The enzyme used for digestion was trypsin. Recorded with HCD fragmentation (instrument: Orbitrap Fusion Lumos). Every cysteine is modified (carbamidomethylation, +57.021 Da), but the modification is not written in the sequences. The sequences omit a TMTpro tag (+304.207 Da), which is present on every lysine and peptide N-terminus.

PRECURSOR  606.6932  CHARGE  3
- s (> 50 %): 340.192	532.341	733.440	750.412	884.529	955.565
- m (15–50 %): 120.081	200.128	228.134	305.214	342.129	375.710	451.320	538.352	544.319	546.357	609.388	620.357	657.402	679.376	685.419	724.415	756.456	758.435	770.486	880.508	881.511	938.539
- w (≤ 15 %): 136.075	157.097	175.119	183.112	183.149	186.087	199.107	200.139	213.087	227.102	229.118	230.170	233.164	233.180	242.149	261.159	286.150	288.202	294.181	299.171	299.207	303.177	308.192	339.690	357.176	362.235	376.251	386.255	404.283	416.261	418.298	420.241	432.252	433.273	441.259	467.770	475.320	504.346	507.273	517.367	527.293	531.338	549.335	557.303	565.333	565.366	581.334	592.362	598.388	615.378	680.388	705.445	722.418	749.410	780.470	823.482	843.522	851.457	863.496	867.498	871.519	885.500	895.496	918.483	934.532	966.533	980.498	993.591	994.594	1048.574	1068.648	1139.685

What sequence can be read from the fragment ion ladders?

The uncharged mass of the precursor at m/z 606.6932 (3+) is 1817.058 Da.

y ladder as read from the C-terminus, with water plus a proton (19.018) as the base:
y1 175.119: +156.101 = R
y2 303.177: +128.058 = Q
y3 416.261: +113.084 = L/I
y4 544.319: +128.058 = Q
y5 657.402: +113.083 = L/I
y6 770.486: +113.084 = L/I
y7 884.529: +114.043 = N
y8 955.565: +71.036 = A
y9 1068.648: +113.083 = L/I
y10 1139.685: +71.037 = A
What is left from the last y ion to MH+: 678.38 = unidentified residues

The b series is read from the N-terminus and starts from a proton (1.007):
b1 376.251: +375.244 = A with the terminal +304.21
b2 433.273: +57.022 = G
b3 532.341: +99.068 = V
b4 679.376: +147.035 = M(+15.99)
b5 750.412: +71.036 = A
b6 863.496: +113.084 = L/I
b7 934.532: +71.036 = A
b8 1048.574: +114.042 = N

AGVM[+15.9949]ALANLLQIQR, calculated mass 1817.052 Da, is the peptide that was matched. Note that the steps do not separate L from I.

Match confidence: strong, 90%
Peak identities:
* 175.119 = y1
* 286.150 = y2-NH3
* 299.171 = int(LAN)
* 303.177 = y2
* 305.214 = tag ion
* 376.251 = b1
* 416.261 = y3
* 433.273 = b2
* 504.346 = a3
* 527.293 = y4-NH3
* 532.341 = b3
* 544.319 = y4
* 615.378 = b4-CH4SO
* 657.402 = y5
* 679.376 = b4
* 722.418 = a5
* 750.412 = b5
* 770.486 = y6
* 863.496 = b6
* 867.498 = y7-NH3
* 884.529 = y7
* 934.532 = b7
* 938.539 = y8-NH3
* 955.565 = y8
* 1048.574 = b8
* 1068.648 = y9
* 1139.685 = y10